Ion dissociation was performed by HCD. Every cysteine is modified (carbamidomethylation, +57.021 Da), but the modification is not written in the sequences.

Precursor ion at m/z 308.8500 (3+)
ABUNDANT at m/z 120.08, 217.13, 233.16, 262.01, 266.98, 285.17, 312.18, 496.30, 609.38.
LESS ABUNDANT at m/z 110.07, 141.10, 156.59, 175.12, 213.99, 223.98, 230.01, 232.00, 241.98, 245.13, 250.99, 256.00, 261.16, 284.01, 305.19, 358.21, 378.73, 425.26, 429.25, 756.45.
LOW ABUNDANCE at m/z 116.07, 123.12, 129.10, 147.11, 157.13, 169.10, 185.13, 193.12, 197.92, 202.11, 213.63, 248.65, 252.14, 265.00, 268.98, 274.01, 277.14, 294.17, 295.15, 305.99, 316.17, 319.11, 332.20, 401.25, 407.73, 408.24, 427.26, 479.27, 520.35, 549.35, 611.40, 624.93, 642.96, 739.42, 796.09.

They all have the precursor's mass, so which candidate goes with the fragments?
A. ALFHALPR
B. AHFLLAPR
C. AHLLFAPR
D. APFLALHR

APFLALHR (D). Matched b and y ions by option: 4 for A, 2 for B, 2 for C and 14 for D.

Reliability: 0.99
Assigned peaks: 110.07 = imm H, 120.08 = imm F, 141.10 = a2, 156.59 = y2++, 157.13 = int(LA-CO), 169.10 = b2, 175.12 = y1, 185.13 = int(LA), 217.13 = int(PF-CO), 233.16 = int(FL-CO), 245.13 = int(PF), 248.65 = y4++, 261.16 = int(FL), 285.17 = y7+++, 294.17 = y2-H2O, 295.15 = y2-NH3, 305.19 = y5++, 312.18 = y2, 316.17 = b3, 332.20 = int(FLA), 358.21 = int(PFL), 378.73 = y6++, 401.25 = a4, 408.24 = y3-NH3, 425.26 = y3, 427.26 = y7++, 429.25 = b4, 479.27 = y4-NH3, 496.30 = y4, 609.38 = y5, 739.42 = y6-NH3, 756.45 = y6